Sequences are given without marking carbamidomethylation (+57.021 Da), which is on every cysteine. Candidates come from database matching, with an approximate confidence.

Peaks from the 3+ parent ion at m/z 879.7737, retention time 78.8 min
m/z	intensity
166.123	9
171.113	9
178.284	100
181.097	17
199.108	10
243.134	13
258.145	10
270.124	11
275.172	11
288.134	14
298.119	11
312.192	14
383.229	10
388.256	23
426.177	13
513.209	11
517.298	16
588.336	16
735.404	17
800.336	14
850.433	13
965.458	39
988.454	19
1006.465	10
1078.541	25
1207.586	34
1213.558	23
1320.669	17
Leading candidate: EWQSGTFVAPTLIELDDFAELQK (confidence 99%)
Mods: none
Chemical formula: C121H181N27O39
Calculated monoisotopic mass: 2636.3010 Da
Error: -0.7 ppm
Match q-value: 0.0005
Organism: Escherichia coli
Measured neutral mass: 2636.299 Da
Peaks accounted for:
166.123	9	unknown
171.113	9	internal VA
178.284	100	unknown
181.097	17	internal PT-H2O
199.108	10	internal PT
243.134	13	internal IE
258.145	10	y2-NH3
270.124	11	unknown
275.172	11	y2
288.134	14	a2
298.119	11	b2-H2O
312.192	14	internal PTL
383.229	10	internal APTL
388.256	23	y3
426.177	13	b3-H2O
513.209	11	b4-H2O
517.298	16	y4
588.336	16	y5
735.404	17	y6
800.336	14	unknown
850.433	13	y7
965.458	39	y8
988.454	19	b9-H2O
1006.465	10	b9
1078.541	25	y9
1207.586	34	y10
1213.558	23	unknown
1320.669	17	y11

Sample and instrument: In terms of species, the sample is from Escherichia coli. Conditions of this sample: run type: fraction series; strain: K12; material: affinity pull-down eluate from cell lysate; genotype: SPA-tagged yacL; treatment: anti-FLAG pull-down, bait YacL; extract: sulfo-SDA crosslinked tryptic peptides, peptide size exclusion fraction; fraction: SEC fraction 06. Protease: trypsin. Note that the instrument was Orbitrap Fusion Lumos.